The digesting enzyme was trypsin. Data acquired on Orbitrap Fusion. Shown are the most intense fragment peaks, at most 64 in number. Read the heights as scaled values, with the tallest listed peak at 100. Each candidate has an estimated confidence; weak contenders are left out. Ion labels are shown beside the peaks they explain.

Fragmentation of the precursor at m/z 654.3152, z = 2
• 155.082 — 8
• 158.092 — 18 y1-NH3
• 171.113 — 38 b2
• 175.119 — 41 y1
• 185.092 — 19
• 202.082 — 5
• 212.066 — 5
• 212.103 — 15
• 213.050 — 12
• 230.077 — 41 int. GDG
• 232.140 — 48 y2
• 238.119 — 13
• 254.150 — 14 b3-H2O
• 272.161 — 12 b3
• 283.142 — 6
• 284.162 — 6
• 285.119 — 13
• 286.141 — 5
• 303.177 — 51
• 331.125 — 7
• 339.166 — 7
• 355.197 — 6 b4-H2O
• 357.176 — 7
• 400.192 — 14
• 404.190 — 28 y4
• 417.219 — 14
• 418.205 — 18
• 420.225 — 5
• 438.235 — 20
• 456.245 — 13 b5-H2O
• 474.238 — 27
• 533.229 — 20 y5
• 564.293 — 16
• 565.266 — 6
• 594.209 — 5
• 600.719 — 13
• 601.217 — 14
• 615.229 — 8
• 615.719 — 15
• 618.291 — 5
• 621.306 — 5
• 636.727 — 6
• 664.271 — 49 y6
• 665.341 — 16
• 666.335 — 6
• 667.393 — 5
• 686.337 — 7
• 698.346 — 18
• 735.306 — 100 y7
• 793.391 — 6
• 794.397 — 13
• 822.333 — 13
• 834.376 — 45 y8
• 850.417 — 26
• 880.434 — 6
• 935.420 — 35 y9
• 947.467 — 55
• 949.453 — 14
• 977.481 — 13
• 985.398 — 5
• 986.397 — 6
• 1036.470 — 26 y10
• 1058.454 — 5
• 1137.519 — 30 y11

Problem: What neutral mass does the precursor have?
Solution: Subtract 1.00728 from the m/z and multiply the result by 2: 1306.616 Da.

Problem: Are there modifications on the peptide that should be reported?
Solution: Negative.

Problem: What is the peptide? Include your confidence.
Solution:
  VATTTVAMEGDGR [very high]